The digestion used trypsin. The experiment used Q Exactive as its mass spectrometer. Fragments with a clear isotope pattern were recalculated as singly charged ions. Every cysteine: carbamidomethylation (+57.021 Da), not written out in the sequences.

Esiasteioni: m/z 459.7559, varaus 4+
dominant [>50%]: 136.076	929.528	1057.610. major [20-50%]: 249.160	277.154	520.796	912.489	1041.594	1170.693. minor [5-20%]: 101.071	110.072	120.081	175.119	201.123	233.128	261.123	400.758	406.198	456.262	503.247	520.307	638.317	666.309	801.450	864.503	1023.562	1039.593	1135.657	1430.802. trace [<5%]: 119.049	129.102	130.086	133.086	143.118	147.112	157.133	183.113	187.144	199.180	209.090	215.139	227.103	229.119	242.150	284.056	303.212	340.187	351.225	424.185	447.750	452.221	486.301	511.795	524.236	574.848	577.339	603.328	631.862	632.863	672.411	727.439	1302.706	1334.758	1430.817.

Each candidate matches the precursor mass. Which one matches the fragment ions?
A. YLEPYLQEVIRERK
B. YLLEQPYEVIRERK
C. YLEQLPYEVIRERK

The answer is A.

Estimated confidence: 99%
Fragment matches: 147.112 = y1, 303.212 = y2, 351.225 = y5++, 400.758 = y6++, 1057.610 = y8, 1170.693 = y9, 1430.817 = y11, 277.154 = b2, 406.198 = b3, 503.247 = b4, 666.309 = b5, 129.102 = y1-H2O, 130.086 = y1-NH3, 1039.593 = y8-H2O, 520.307 = y8-H2O++, 520.796 = y8-NH3++, 577.339 = y9-NH3++, 249.160 = a2, 638.317 = a5, 201.123 = int EV-CO, 209.090 = int EP-H2O, 227.103 = int EP, 229.119 = int EV, 233.128 = int PY-CO, 242.150 = int LQ, 261.123 = int PY, 340.187 = int LEP, 101.071 = imm(Q), 136.076 = imm(Y)